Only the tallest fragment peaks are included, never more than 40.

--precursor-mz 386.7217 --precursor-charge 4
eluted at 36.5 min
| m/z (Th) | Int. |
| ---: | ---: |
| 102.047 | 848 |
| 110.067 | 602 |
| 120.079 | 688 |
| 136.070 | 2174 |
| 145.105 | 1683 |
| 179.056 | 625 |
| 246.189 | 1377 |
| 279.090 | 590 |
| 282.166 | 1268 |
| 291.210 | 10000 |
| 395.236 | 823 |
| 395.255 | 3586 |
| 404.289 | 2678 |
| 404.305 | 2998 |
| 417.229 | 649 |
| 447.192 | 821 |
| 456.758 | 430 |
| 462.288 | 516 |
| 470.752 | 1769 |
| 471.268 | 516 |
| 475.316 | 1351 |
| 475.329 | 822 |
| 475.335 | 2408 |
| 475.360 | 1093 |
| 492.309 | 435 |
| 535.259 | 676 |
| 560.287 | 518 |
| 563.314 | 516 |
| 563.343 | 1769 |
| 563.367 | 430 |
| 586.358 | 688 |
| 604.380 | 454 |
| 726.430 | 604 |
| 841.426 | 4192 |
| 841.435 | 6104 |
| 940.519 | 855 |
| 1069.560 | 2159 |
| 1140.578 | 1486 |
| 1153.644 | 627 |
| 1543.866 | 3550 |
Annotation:
y1 +K(+144.10) 291.210
y2 +I 404.305
y3 +A 475.335
y4 +E 604.380
b1 +(+144.10)-H 282.166
b2 +L 395.255
b3 +P 492.309
b4 +A 563.343
b6 +YD 841.435
b7 +V 940.519
b7++ 470.752
b8 +E 1069.560
b9 +A 1140.578
y4-H2O 586.358
precursor 1543.866
Candidate: (+144.10)-HLPAYDVEAIK(+144.10)
Conf.: 0.99
Modified residues: an iTRAQ 4-plex tag on the N-terminus and an iTRAQ 4-plex tag on K11; Chemical formula: C66[13C]6H114N16[15N]2O19; Precursor mass error: -4.7 ppm; Intensity explained: 60%; Measured neutral mass: 1542.858 Da

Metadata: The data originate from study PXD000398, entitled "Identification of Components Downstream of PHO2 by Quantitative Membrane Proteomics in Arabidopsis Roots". The sample derives from Arabidopsis thaliana. Sample details: material: root; fraction: SCX fraction 48. Proteins were proteolysed with trypsin. Instrument for these spectra: TripleTOF 5600.